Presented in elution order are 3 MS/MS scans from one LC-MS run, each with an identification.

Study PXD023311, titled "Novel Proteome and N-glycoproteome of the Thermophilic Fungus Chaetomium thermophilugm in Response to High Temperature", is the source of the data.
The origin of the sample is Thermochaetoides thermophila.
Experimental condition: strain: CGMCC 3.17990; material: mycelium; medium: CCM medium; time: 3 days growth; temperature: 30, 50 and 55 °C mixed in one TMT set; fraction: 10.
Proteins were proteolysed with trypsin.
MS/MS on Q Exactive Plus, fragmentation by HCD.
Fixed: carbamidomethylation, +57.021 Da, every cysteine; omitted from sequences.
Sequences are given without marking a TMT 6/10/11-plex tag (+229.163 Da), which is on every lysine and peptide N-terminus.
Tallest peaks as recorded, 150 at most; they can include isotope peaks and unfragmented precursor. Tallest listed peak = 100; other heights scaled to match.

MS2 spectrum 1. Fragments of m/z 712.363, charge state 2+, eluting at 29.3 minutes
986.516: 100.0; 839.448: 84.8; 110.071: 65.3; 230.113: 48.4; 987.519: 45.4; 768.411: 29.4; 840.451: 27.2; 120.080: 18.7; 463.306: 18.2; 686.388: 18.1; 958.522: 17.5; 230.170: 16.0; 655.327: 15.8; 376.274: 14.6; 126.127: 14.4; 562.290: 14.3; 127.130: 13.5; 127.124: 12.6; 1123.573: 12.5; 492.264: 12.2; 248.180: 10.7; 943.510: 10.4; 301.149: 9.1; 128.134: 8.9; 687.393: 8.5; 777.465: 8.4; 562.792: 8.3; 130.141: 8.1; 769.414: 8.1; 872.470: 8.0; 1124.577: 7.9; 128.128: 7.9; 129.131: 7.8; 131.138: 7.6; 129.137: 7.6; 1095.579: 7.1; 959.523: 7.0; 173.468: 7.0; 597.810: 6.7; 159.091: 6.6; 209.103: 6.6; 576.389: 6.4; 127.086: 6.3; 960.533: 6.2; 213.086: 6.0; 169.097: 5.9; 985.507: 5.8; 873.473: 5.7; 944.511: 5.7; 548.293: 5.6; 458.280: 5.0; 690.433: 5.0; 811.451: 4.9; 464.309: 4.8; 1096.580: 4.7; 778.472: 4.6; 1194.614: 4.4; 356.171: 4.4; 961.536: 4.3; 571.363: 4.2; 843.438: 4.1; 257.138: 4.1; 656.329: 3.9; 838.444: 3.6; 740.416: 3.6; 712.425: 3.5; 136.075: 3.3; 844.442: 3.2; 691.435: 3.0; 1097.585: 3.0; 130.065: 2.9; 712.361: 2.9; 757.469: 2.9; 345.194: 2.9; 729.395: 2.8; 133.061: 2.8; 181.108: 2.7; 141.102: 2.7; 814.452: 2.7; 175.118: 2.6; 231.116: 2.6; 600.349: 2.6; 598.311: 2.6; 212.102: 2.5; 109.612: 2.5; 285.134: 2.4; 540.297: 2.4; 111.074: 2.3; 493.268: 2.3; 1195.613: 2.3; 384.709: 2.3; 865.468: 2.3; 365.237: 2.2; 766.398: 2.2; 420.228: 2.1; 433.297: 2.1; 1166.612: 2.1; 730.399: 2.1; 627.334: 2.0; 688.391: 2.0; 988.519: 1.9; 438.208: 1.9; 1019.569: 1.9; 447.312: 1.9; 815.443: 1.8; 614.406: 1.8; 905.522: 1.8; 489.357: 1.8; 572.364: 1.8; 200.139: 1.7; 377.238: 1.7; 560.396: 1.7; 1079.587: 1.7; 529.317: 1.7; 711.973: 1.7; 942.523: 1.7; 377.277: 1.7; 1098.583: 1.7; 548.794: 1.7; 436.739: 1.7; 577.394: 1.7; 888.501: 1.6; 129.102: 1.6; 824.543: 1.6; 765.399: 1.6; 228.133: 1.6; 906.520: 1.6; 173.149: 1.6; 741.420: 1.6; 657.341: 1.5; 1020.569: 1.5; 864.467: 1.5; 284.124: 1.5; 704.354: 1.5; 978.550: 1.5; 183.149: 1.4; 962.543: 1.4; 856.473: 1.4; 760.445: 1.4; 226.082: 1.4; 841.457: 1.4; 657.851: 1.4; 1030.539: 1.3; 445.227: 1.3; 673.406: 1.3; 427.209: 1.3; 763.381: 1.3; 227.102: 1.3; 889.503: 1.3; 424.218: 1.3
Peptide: FDYLAFHAPN - firm, 99%
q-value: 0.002; From protein: Hydroxymethylglutaryl-CoA synthase (CTHT_0043740, G0S8X1)
Identified fragments:
110.071,immonium H
111.074,immonium H M+1
120.080,immonium F
126.127,tag reporter
127.124,tag reporter
127.130,tag reporter
128.128,tag reporter
128.134,tag reporter
129.131,tag reporter
129.137,tag reporter
130.141,tag reporter
131.138,tag reporter
133.061,y(1)
136.075,immonium Y
141.102,internal AP-CO
169.097,internal AP
181.108,internal HA-CO
209.103,internal HA
212.102,y(2)-H2O
213.086,y(2)-NH3
230.113,y(2)
230.170,cleaved tag
231.116,y(2) M+1
257.138,internal FH-CO
284.124,y(3)-NH3
285.134,internal FH
301.149,y(3)
356.171,internal AFH
377.238,b(1)
427.209,internal AFHA
438.208,y(4)
492.264,b(2)
493.268,b(2) M+1
562.290,b(7)^2
562.792,b(7)^2 M+1
597.810,b(8)^2
598.311,b(8)^2 M+1
627.334,a(3)
655.327,b(3)
656.329,b(3) M+1
712.361,precursor^2
740.416,a(4)
741.420,a(4) M+1
768.411,b(4)
769.414,b(4) M+1
811.451,a(5)
839.448,b(5)
840.451,b(5) M+1
841.457,b(5) M+2
958.522,a(6)
959.523,a(6) M+1
960.533,a(6) M+2
961.536,a(6) M+3
986.516,b(6)
987.519,b(6) M+1
988.519,b(6) M+2
1095.579,a(7)
1096.580,a(7) M+1
1097.585,a(7) M+2
1098.583,a(7) M+3
1123.573,b(7)
1124.577,b(7) M+1
1166.612,a(8)
1194.614,b(8)
1195.613,b(8) M+1

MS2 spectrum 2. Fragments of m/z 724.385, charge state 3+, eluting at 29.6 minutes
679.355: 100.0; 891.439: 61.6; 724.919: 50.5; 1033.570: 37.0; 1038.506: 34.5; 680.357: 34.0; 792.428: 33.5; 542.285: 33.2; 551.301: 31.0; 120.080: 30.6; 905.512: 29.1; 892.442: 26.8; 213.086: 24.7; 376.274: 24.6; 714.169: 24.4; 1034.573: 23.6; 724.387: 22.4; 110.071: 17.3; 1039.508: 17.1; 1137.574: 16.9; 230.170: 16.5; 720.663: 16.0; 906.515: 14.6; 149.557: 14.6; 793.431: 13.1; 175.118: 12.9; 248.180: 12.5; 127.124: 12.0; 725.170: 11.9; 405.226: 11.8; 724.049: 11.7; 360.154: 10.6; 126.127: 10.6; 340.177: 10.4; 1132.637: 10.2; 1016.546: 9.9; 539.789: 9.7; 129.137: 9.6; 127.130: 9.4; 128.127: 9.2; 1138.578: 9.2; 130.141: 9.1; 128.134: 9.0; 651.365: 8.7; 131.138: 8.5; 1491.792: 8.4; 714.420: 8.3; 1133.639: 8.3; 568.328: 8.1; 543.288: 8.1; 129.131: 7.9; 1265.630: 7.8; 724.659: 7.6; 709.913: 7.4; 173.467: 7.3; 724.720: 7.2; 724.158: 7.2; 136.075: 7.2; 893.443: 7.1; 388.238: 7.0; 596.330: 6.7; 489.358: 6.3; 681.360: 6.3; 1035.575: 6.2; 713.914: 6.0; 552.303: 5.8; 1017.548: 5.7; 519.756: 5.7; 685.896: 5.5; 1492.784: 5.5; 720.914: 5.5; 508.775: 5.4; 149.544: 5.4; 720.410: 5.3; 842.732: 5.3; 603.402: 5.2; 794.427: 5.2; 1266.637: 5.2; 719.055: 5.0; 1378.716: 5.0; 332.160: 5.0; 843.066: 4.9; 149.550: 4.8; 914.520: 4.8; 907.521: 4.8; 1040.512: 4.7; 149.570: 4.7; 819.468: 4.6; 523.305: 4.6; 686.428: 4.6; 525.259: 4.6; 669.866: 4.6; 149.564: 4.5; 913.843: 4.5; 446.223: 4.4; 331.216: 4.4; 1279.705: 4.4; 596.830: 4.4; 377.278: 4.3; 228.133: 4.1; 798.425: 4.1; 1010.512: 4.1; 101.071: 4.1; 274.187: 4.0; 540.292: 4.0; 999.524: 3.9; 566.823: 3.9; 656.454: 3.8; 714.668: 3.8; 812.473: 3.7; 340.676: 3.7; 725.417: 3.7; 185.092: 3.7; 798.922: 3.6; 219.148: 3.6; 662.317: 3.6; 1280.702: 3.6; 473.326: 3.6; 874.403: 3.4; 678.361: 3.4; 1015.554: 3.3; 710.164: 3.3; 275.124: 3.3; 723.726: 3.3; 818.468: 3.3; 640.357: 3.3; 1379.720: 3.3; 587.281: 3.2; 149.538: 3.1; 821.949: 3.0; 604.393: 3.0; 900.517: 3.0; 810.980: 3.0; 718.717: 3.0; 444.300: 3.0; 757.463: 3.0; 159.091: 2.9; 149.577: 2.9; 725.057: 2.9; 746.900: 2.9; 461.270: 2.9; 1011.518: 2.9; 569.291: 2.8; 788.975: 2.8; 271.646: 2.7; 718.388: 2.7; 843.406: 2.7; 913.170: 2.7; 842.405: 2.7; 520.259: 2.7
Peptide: TGYQPDFVQLLHHMVR with an M+1 precursor - firm, 99%
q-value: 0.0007; From protein: Clathrin heavy chain (CTHT_0072960, G0SHQ1)
Identified fragments:
101.071,immonium Q
110.071,immonium H
120.080,immonium F
126.127,tag reporter
127.124,tag reporter
127.130,tag reporter
128.127,tag reporter
128.134,tag reporter
129.131,tag reporter
129.137,tag reporter
130.141,tag reporter
131.138,tag reporter
136.075,immonium Y
175.118,y(1)
185.092,internal PD-CO
213.086,internal PD
228.133,internal VQ
230.170,cleaved tag
271.646,y(4)^2
274.187,y(2)
275.124,internal HH
331.216,b(1)
340.177,y(5)^2
340.676,y(5)^2 M+1
360.154,internal PDF
388.238,b(2)
405.226,y(3)
508.775,y(8)-NH3^2
523.305,a(3)
525.259,y(4)-NH3
542.285,y(4)
543.288,y(4) M+1
551.301,b(3)
552.303,b(3) M+1
566.823,y(9)^2
587.281,internal PDFVQ
640.357,y(10)^2
651.365,a(4)
662.317,y(5)-NH3
679.355,b(4)
680.357,b(4) M+1
681.360,b(4) M+2
724.049,precursor^3
724.387,precursor^3 M+1
724.720,precursor^3 M+2
725.057,precursor^3 M+3
792.428,y(6)
793.431,y(6) M+1
874.403,b(6)-NH3
891.439,b(6)
892.442,b(6) M+1
893.443,b(6) M+2
905.512,y(7)
906.515,y(7) M+1
907.521,y(7) M+2
1010.512,a(7)
1011.518,a(7) M+1
1016.546,y(8)-NH3
1017.548,y(8)-NH3 M+1
1033.570,y(8)
1034.573,y(8) M+1
1035.575,y(8) M+2
1038.506,b(7)
1039.508,b(7) M+1
1040.512,b(7) M+2
1132.637,y(9)
1133.639,y(9) M+1
1137.574,b(8)
1138.578,b(8) M+1
1265.630,b(9)
1266.637,b(9) M+1
1279.705,y(10)
1280.702,y(10) M+1
1378.716,b(10)
1379.720,b(10) M+1
1491.792,b(11)
1492.784,b(11) M+1

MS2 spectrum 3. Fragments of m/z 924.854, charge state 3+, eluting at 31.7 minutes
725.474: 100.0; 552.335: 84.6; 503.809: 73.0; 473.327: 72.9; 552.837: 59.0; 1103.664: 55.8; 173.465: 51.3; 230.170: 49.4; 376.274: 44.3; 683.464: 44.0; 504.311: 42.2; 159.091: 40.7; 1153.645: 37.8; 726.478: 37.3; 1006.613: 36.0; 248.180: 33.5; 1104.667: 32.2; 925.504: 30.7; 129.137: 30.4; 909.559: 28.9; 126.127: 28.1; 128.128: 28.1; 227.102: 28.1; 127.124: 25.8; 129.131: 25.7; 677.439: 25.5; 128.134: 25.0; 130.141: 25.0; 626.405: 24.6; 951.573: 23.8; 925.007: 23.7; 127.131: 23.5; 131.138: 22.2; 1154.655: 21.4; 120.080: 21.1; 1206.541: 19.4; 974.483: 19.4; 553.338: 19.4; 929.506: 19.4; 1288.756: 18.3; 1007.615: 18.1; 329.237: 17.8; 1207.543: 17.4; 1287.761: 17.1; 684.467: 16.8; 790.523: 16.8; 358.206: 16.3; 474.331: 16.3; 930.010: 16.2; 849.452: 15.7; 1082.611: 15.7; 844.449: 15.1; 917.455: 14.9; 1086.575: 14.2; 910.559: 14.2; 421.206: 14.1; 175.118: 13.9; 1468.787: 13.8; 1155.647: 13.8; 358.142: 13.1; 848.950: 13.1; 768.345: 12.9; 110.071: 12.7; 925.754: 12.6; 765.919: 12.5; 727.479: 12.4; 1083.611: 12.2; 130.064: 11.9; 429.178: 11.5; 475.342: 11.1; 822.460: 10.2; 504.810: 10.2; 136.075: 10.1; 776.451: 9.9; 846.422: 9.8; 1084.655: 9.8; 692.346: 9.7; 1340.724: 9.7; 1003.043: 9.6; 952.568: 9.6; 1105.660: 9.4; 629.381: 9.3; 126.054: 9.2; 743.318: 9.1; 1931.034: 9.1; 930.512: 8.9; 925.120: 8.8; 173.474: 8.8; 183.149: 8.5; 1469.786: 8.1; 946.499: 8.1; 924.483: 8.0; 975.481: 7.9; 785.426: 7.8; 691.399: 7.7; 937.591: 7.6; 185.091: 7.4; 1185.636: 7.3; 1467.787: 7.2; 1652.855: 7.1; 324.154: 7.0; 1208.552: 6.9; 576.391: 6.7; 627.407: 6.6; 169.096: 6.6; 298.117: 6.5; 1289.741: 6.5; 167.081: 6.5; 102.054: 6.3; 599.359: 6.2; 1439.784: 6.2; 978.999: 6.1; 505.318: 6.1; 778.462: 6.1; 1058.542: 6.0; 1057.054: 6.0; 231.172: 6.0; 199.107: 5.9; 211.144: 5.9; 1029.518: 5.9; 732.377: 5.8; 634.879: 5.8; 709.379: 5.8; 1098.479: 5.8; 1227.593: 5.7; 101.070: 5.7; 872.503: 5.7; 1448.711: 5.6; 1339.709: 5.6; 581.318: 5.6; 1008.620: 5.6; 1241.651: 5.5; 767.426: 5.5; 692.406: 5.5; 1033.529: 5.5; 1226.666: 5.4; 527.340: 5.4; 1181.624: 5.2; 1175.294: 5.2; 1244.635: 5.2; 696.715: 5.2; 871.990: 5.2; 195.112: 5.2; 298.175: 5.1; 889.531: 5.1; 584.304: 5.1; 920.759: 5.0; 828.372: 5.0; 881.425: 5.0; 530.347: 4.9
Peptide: VPTVVPEMAW[Oxidation]QPSPPPEPLPK with an M+2 precursor - good, 85%
From protein: Uncharacterized protein (CTHT_0039320, G0S3Y5)
Identified fragments:
101.070,immonium Q
102.054,immonium E
126.127,tag reporter
127.124,tag reporter
127.131,tag reporter
128.128,tag reporter
128.134,tag reporter
129.131,tag reporter
129.137,tag reporter
130.141,tag reporter
131.138,tag reporter
159.091,immonium W
167.081,internal PS-H2O
183.149,internal PL-CO
185.091,internal PS
195.112,internal PP
199.107,internal PT
211.144,internal PL
227.102,internal PE
230.170,cleaved tag
231.172,cleaved tag M+1
298.175,internal PTV
324.154,internal PPE
329.237,b(1)
358.142,internal PEM
376.274,y(1)
421.206,internal PPPE
429.178,internal PEMA
473.327,y(2)
474.331,y(2) M+1
503.809,y(7)^2
504.311,y(7)^2 M+1
504.810,y(7)^2 M+2
527.340,b(3)
552.335,y(8)^2
552.837,y(8)^2 M+1
553.338,y(8)^2 M+2
626.405,b(4)
627.407,b(4) M+1
683.464,y(4)
684.467,y(4) M+1
725.474,b(5)
726.478,b(5) M+1
727.479,b(5) M+2
909.559,y(6)
910.559,y(6) M+1
951.573,b(7)
952.568,b(7) M+1
1006.613,y(7)
1007.615,y(7) M+1
1008.620,y(7) M+2
1082.611,b(8)
1083.611,b(8) M+1
1103.664,y(8)
1104.667,y(8) M+1
1153.645,b(9)
1154.655,b(9) M+1